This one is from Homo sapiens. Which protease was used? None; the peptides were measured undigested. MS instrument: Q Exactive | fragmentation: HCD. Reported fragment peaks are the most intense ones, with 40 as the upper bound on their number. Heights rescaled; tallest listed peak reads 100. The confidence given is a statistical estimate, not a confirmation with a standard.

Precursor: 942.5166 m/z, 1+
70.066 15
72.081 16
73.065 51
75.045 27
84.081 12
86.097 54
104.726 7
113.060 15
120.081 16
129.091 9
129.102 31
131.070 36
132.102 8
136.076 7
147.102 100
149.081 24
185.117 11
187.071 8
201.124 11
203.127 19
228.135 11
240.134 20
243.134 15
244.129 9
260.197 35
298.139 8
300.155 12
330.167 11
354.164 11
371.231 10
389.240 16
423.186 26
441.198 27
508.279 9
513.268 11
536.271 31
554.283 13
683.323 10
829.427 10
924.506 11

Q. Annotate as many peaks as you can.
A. 132.102 -> y1 +L; 260.197 -> y2 +K; 389.240 -> y3 +E; 354.164 -> b3 +(-17.03)-QEL; 441.198 -> b4 +S; 554.283 -> b5 +L; 683.323 -> b6 +E; 371.231 -> y3-H2O; 423.186 -> b4-H2O; 536.271 -> b5-H2O; 924.506 -> p-H2O; 330.167 -> internal-ELS; 84.081 -> imm. K-NH3; 86.097 -> imm. L/I

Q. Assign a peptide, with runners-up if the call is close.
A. (-17.03)-QELSLEKL
Conf.: almost certain

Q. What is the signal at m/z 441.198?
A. m/z 441.198 is due to b4, that is, the first 4 residues (QELS), charge 1+.